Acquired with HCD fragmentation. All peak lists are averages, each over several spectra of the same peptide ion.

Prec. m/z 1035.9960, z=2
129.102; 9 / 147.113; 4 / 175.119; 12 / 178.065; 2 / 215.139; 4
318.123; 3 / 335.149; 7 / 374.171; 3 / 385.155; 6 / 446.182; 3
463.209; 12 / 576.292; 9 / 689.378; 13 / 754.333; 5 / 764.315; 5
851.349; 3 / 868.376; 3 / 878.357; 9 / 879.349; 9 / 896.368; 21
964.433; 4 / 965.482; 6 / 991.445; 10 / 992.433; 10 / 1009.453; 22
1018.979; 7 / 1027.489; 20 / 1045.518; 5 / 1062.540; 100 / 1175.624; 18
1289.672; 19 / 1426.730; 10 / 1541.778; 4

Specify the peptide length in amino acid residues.
16 residues in total.

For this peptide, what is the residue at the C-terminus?
R, arginine.

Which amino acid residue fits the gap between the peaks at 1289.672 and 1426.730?
Observed 137.058, residue mass 137.059, matched to histidine (H).

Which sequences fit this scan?
ELC[Carbamidomethyl]QNHNIPFELIQC[Carbamidomethyl]R
Estimated probability: 99%
Other candidates: none in contention

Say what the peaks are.
y1 = 175.119 | y2 = 335.149 | y3 = 463.209 | y4 = 576.292 | y5 = 689.378 | y7 = 965.482 | y8 = 1062.540 | y9 = 1175.624 | y10 = 1289.672 | y11 = 1426.730 | b7 = 896.368 | b8 = 1009.453 | y2-NH3 = 318.123 | y3-NH3 = 446.182 | y8-NH3 = 1045.518 | b3-H2O = 385.155 | b6-H2O = 764.315 | b7-H2O = 878.357 | b7-NH3 = 879.349 | b8-H2O = 991.445 | b8-NH3 = 992.433 | a2 = 215.139 | a7 = 868.376 | parent-NH3++ = 1027.489 | internal PFE = 374.171

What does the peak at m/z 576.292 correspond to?
m/z 576.292 is labelled y4, which refers to the last 4 residues (IQCR), charge 1+.

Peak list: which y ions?
y1, y2, y3, y4, y5, y7, y8, y9, y10 and y11.

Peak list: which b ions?
b7 and b8.